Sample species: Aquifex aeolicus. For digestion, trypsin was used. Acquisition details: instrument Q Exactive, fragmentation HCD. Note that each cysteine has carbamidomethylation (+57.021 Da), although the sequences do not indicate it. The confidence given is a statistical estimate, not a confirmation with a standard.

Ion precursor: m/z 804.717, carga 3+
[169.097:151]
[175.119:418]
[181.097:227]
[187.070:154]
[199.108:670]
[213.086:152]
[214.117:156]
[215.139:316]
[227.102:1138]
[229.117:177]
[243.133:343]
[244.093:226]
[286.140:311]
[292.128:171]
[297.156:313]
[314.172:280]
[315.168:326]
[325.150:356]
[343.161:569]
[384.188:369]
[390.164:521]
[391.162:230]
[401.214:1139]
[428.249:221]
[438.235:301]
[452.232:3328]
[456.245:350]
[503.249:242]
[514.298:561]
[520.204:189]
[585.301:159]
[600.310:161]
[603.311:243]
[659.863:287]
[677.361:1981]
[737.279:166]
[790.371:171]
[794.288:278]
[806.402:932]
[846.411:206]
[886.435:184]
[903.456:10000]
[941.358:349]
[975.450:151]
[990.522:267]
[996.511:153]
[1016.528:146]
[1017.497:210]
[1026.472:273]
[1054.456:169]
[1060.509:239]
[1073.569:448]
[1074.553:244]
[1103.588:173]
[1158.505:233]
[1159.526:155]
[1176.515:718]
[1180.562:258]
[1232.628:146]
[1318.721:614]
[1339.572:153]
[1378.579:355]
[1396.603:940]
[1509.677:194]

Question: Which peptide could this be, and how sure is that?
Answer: EGGVIFGGEESGGYGIPEYLPER, probability 99%

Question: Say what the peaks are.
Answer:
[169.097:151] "?"
[175.119:418] "y1"
[181.097:227] "?"
[187.070:154] "b2"
[199.108:670] "int PE-CO"
[213.086:152] "?"
[214.117:156] "int GGV"
[215.139:316] "?"
[227.102:1138] "int PE"
[229.117:177] "?"
[243.133:343] "?"
[244.093:226] "b3"
[286.140:311] "?"
[292.128:171] "?"
[297.156:313] "?"
[314.172:280] "?"
[315.168:326] "a4"
[325.150:356] "b4-H2O"
[343.161:569] "b4"
[384.188:369] "y3-NH3"
[390.164:521] "int PEY"
[391.162:230] "int FGGE"
[401.214:1139] "y3"
[428.249:221] "a5"
[438.235:301] "b5-H2O"
[452.232:3328] "y7++"
[456.245:350] "b5"
[503.249:242] "int IPEY"
[514.298:561] "y4"
[520.204:189] "?"
[585.301:159] "b6-H2O"
[600.310:161] "?"
[603.311:243] "b6"
[659.863:287] "?"
[677.361:1981] "y5"
[737.279:166] "?"
[790.371:171] "?"
[794.288:278] "?"
[806.402:932] "y6"
[846.411:206] "?"
[886.435:184] "y7-NH3"
[903.456:10000] "y7"
[941.358:349] "?"
[975.450:151] "b10"
[990.522:267] "?"
[996.511:153] "?"
[1016.528:146] "y8"
[1017.497:210] "?"
[1026.472:273] "?"
[1054.456:169] "?"
[1060.509:239] "?"
[1073.569:448] "y9"
[1074.553:244] "?"
[1103.588:173] "?"
[1158.505:233] "b13-H2O"
[1159.526:155] "?"
[1176.515:718] "b13"
[1180.562:258] "?"
[1232.628:146] "?"
[1318.721:614] "?"
[1339.572:153] "b14"
[1378.579:355] "b15-H2O"
[1396.603:940] "b15"
[1509.677:194] "b16"

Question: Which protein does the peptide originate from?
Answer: Phosphoglucomutase/phosphomannomutase (pmu, O66791), residues 356 to 378.

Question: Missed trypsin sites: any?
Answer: The peptide contains none.

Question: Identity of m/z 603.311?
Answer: For m/z 603.311, the assignment is b6: the first 6 residues (EGGVIF), charge 1+.